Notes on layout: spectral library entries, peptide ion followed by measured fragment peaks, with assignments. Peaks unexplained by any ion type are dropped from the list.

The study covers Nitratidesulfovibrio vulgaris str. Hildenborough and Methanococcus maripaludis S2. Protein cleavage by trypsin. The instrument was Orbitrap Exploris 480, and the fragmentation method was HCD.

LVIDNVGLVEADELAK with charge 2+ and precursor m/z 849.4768
129.1028|156(y1-H2O) 130.0874|34(y1-NH3)
147.1131|56(y1) 185.1656|443(a2)
186.1247|44(int(NV-CO)) 213.1607|484(b2)
214.1202|32(int(NV)) 218.1513|66(y2)
229.1190|56(int(ID)) 230.0786|44(int(DN))
326.2458|34(b3) 329.1468|68(int(DNV))
331.2361|52(y3) 343.1620|186(int(IDN))
441.2720|66(b4) 460.2801|93(y4)
538.2911|104(b5-NH3) 555.3172|100(b5)
575.3083|75(y5) 637.3616|65(b6-NH3)
646.3433|132(y6) 654.3867|100(b6)
694.3844|64(b7-NH3) 711.4077|35(b7)
757.3760|31(y7-H2O) 775.3867|280(y7)
874.4577|318(y8) 987.5413|124(y9)
1044.5625|999(y10) 1143.6348|140(y11)
1257.6759|119(y12) 1355.6847|30(y13-NH3)
1372.7050|203(y13) 1373.7029|209(y13 M+1)
1485.7909|117(y14) 1486.7904|125(y14 M+1)
P(correct): 0.99

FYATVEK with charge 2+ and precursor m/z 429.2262
120.0813|559(F immonium) 129.1028|50(y1-H2O)
130.0867|38(y1-NH3) 136.0762|999(Y immonium)
147.1134|77(y1) 173.0941|15(int(AT))
201.1236|29(int(TV)) 229.1183|40(int(VE))
258.1454|79(y2-H2O) 276.1562|87(y2)
283.1453|323(a2) 311.1391|48(b2)
318.1454|23(int(YAT-H2O)) 330.1680|12(int(TVE))
336.1561|21(int(YAT)) 375.2257|69(y3)
401.2038|34(int(ATVE)) 476.2748|76(y4)
529.2990|52(y5-H2O) 547.3106|426(y5)
692.3575|13(y6-H2O) 693.3234|350(b6-H2O)
710.3749|222(y6)
P(correct): 0.99

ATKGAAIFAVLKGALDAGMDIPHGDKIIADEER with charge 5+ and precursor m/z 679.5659
104.0530|185(M immonium) 120.0811|199(F immonium)
175.1202|69(y1) 200.1034|65(int(GAA))
235.1204|71(int(PH)) 304.1626|105(y2)
416.2428|74(b9(2+)) 428.2166|72(y11(3+))
433.2060|137(y3) 460.5705|308(y12(3+))
498.2614|98(y13(3+)) 500.2861|112(b6)
548.2308|165(y4) 573.2885|75(y10(2+))
613.3691|226(b7) 619.2693|509(y5)
641.8274|209(y11(2+)) 648.3472|66(int(PHGDKI))
650.3881|68(b14(2+)) 681.3466|169(y12-H2O(2+))
690.3509|999(y12(2+)) 732.3534|281(y6)
746.8936|180(y13(2+)) 760.4398|98(b8)
764.4529|268(b16(2+)) 784.3932|128(y22(3+))
804.4064|292(y14(2+)) 819.4658|72(b18-H2O(2+))
828.4768|189(b18(2+)) 831.4686|156(b9)
845.4353|103(y7) 850.4623|81(b26(3+))
869.9265|117(y15(2+)) 878.7946|112(y25(3+))
898.4406|265(y16(2+)) 927.8154|94(y26(3+))
928.1486|247(y26(3+) M+1) 930.5395|160(b10)
933.9664|126(y17(2+)) 951.5175|333(b20(2+))
991.4730|153(y18(2+)) 1043.6296|112(b11)
1112.0409|104(y21(2+)) 1145.5841|110(y10)
P(correct): 0.99